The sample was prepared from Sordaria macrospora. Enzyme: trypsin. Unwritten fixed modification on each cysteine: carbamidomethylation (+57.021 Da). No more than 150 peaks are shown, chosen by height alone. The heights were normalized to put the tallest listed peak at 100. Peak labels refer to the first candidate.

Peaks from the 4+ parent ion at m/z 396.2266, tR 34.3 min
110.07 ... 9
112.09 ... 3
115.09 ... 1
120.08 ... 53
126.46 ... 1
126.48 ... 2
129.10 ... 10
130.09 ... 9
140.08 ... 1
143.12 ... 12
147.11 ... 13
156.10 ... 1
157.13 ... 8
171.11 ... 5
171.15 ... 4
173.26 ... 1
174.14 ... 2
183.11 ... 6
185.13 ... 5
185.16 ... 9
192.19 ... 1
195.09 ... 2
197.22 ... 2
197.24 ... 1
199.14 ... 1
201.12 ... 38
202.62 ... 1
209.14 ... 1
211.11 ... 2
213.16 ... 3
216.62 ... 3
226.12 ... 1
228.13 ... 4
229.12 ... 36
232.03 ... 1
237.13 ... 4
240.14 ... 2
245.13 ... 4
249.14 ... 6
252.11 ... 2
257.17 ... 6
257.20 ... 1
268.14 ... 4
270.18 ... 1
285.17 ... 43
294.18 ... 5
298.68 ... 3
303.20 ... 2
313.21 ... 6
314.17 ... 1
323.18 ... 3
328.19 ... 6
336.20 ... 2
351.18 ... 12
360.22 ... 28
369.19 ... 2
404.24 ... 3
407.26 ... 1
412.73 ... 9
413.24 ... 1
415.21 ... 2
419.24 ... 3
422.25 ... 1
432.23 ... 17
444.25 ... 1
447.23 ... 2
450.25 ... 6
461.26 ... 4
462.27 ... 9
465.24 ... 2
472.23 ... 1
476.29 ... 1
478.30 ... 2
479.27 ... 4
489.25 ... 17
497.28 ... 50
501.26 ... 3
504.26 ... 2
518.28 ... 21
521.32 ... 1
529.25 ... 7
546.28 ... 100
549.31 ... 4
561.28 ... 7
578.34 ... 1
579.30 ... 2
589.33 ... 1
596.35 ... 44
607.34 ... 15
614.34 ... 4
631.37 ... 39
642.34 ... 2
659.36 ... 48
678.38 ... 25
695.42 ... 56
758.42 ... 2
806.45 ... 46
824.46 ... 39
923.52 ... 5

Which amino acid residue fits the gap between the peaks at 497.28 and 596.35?
The gap amounts to 99.07; the matching residue is valine (V) at residue mass 99.07.

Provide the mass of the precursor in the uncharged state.
Evaluating 4 × (m/z − 1.00728) gives 1580.877 Da.

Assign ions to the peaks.
imm H	110.07
imm R-NH3	112.09
imm F	120.08
y1-H2O	129.10
y1-NH3	130.09
GL-CO internal	143.12
y1	147.11
GL internal	171.11
VV-CO internal	171.15
LV-CO internal	185.16
HG internal	195.09
VV internal	199.14
VE-CO internal	201.12
VH-CO internal	209.14
VE-H2O internal	211.11
LV internal	213.16
b3++	216.62
GGL internal	228.13
VE internal	229.12
VH internal	237.13
b4++	245.13
y5++	249.14
HGG internal	252.11
a2	257.17
b2-NH3	268.14
GLV internal	270.18
b2	285.17
y6++	298.68
y3	303.20
VEV internal	328.19
VVH internal	336.20
VHGG internal	351.18
y4	360.22
a3	404.24
y8++	412.73
b3-NH3	415.21
b3	432.23
a4	461.26
y9++	462.27
EVVH internal	465.24
b4-NH3	472.23
b4	489.25
y5	497.28
a5	518.28
b5-NH3	529.25
b5	546.28
y6	596.35
a6	631.37
b6-NH3	642.34
b6	659.36
y7	695.42
b7	758.42
y8-H2O	806.45
y8	824.46
y9	923.52

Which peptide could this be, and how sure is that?
- RQFGGLVEVVHGGVK [99%]
Probable co-eluting peptide: LAEAIFK/2 at m/z 396.24, with b2 185.13, y2 294.18, b3 314.17, y3 407.26, y4 478.30, y5 607.34, y6 678.38